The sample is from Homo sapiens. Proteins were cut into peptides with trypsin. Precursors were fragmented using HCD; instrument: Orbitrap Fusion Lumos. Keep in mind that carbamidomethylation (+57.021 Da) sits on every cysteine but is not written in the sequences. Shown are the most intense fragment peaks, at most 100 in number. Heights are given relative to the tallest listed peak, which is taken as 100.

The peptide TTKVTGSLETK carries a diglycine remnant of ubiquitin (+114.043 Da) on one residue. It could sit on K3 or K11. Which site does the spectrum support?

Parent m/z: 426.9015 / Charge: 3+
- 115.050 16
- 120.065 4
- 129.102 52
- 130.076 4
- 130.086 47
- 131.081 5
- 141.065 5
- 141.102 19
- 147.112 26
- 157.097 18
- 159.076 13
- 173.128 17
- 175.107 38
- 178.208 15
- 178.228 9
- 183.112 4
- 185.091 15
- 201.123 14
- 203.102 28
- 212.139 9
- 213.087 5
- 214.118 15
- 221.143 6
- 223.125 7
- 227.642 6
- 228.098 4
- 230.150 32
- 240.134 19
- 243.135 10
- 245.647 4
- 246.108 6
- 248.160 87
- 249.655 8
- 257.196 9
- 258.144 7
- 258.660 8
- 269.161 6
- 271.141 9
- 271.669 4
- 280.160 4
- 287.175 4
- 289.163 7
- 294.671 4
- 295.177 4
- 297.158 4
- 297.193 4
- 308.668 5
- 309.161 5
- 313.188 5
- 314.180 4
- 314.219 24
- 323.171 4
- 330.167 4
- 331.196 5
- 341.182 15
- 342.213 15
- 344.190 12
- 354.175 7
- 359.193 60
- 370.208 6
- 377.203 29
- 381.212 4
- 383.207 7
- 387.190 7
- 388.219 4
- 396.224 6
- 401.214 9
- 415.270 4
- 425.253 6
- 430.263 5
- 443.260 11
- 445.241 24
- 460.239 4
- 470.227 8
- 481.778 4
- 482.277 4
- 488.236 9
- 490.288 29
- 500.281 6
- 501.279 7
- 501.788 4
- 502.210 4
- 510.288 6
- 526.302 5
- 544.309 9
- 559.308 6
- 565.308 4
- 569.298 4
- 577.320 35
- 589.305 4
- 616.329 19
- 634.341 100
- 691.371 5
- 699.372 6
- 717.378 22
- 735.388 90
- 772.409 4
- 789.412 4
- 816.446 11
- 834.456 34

The modified site is K3, giving TTK[GG]VTGSLETK. Judged by y2 at 248.160, y6 at 634.341 and y7 at 735.388, the fit is to K3 and not to K11.

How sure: confident, 99%
Assignments: y1-18 (129.102), y1-17 (130.086), internal TG-28 (131.081), internal TG-18 (141.065), y1 (147.112), internal TG (159.076), internal VT-28 (173.128), a2 (175.107), internal VT-18 (183.112), b2-18 (185.091), internal VT (201.123), b2 (203.102), b3-18^2 (214.118), b3^2 (223.125), internal TGS-18 (228.098), y2-18 (230.150), internal VTG-18 (240.134), internal LE (243.135), y4^2 (245.647), internal TGS (246.108), y2 (248.160), internal VTG (258.144), y5-18^2 (280.160), y5^2 (289.163), y6-18^2 (308.668), y6-17^2 (309.161), b5-18^2 (314.180), internal K[GG]V-28 (314.219), internal SLE (330.167), internal K[GG]V (342.213), internal TK[GG] (344.190), y3-18 (359.193), y3 (377.203), internal GSLE (387.190), internal TK[GG]V-18 (425.253), internal TK[GG]V (443.260), b3 (445.241), y4 (490.288), internal K[GG]VTG (500.281), b4-18 (526.302), b4 (544.309), y5-18 (559.308), y5 (577.320), y6-18 (616.329), y6 (634.341), y7-18 (717.378), y7 (735.388), b7 (789.412), y8-18 (816.446), y8 (834.456)